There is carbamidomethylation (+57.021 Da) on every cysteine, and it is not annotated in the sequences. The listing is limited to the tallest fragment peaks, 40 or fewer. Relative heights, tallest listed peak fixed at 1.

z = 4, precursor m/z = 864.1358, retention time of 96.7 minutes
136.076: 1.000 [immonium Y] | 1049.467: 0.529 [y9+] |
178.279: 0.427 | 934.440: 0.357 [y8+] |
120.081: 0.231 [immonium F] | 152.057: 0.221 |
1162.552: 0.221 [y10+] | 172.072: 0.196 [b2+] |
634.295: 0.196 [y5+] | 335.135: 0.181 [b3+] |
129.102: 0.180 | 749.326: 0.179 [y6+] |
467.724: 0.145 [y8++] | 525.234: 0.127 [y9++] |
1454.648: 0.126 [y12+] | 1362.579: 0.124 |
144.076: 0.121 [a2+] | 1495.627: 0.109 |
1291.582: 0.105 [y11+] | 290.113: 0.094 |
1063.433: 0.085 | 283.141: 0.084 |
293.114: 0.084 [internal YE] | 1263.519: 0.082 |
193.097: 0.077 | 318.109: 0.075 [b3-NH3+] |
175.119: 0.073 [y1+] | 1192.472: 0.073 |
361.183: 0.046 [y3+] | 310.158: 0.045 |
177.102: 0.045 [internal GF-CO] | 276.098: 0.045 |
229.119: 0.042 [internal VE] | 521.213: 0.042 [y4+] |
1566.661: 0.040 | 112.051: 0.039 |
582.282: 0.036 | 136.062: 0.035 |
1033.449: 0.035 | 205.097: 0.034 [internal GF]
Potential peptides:
- NGYGFVEFDDLRDADDAVYELN[+0.9840]GKDLCGER, fairly confident
Formula: C148H217N39O55S
Precursor mass error: +1.1 ppm
Explained intensity: 69%
Bond coverage: 12 of 29
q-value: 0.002
Observed mass: 3452.514 Da

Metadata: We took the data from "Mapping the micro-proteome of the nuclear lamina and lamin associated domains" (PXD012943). Sample species: Mus musculus. Proteins were subjected to digestion with trypsin. Fragmentation: HCD; instrument: LTQ Orbitrap.